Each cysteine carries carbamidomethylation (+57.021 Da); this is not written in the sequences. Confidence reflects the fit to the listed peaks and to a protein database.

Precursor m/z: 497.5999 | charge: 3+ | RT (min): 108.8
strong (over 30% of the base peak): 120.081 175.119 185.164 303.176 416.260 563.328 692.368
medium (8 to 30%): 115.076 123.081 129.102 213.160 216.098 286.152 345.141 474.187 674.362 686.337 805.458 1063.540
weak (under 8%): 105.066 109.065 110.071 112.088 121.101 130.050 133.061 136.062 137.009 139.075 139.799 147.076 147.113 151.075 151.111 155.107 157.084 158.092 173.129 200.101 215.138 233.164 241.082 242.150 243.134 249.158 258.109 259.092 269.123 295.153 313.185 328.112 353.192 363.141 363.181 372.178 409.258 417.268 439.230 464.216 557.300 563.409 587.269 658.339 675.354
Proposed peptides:
- LVSQEEIEFIQR - very strong, 99%
Formula: C66H107N17O22 | Error: +0.1 ppm | Bond coverage: 9 of 11 | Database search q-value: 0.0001 | Precursor neutral mass: 1489.778 Da | Stretches of unproven order: L1-V2, S3-Q4
Ions assigned: 112.088 (immonium R-NH3); 120.081 (immonium F); 158.092 (y1-NH3); 175.119 (y1); 185.164 (a2); 213.160 (b2); 215.138 (int EI-CO); 216.098 (int SQ); 241.082 (int EE-H2O); 242.150 (int IQ); 243.134 (int EI); 258.109 (int QE); 259.092 (int EE); 286.152 (y2-NH3); 303.176 (y2); 345.141 (int SQE); 372.178 (int EEI); 416.260 (y3); 557.300 (b5); 563.328 (y4); 658.339 (a6); 674.362 (y5-H2O); 675.354 (y5-NH3); 686.337 (b6); 692.368 (y5); 805.458 (y6); 1063.540 (y8)

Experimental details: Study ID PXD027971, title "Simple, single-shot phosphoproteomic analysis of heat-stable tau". The study covers Macaca mulatta and Rattus norvegicus. Conditions of this sample: material: dorsolateral prefrontal cortex; time: 7 years of age; age group: young; extract: heat-stable fraction, total lysate (unenriched). Digestion enzyme: trypsin. The instrument used was Q Exactive.